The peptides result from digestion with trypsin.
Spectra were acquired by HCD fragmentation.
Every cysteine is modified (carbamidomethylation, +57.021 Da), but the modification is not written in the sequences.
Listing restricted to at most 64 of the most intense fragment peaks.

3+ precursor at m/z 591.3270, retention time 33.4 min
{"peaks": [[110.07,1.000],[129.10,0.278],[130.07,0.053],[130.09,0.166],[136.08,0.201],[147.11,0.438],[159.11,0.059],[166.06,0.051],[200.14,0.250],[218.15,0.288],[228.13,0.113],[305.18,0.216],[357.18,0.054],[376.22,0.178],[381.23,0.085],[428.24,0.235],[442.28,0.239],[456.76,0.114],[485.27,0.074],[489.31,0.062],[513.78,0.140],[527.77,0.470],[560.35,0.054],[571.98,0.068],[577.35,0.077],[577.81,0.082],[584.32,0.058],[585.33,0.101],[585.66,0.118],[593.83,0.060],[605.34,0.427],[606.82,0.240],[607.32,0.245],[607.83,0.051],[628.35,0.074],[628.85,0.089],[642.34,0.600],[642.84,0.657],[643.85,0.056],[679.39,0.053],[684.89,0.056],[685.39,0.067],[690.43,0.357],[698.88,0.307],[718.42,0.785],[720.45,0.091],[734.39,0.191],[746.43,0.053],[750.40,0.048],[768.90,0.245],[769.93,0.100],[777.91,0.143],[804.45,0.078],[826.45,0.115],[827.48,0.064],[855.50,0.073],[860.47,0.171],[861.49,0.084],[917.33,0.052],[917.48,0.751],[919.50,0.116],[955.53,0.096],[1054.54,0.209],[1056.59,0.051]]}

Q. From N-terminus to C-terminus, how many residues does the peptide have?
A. The peptide is 17 residues long.

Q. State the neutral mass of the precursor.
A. Using (m/z − 1.00728) × 3, the mass is 1770.959 Da.

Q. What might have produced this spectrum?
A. RSVVYIHGGGWALASAK
Match probability: 99%
Competing matches: n/a

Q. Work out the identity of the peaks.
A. 110.07 (H immonium), 129.10 (y(1)-H2O), 130.09 (y(1)-NH3), 136.08 (Y immonium), 147.11 (y(1)), 200.14 (y(2)-H2O), 218.15 (y(2)), 305.18 (y(3)), 376.22 (y(4)), 428.24 (b(7) 2+), 442.28 (b(4)), 456.76 (b(8) 2+), 485.27 (b(9) 2+), 489.31 (y(5)), 513.78 (b(10) 2+), 527.77 (y(11) 2+), 560.35 (y(6)), 584.32 (y(12) 2+), 585.66 (prec-NH3 3+), 605.34 (b(5)), 606.82 (b(11) 2+), 607.32 (b(11) 2+ isotope), 642.34 (b(12) 2+), 642.84 (b(12) 2+ isotope), 690.43 (a(6)), 698.88 (b(13) 2+), 718.42 (b(6)), 734.39 (b(14) 2+), 768.90 (b(15)-H2O 2+), 777.91 (b(15) 2+), 860.47 (y(9)), 917.48 (y(10)), 1054.54 (y(11))

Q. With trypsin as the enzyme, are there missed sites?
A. The count is 1, after R1.

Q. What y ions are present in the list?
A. y1, y2, y3, y4, y5, y6, y9, y10, y11 and y12.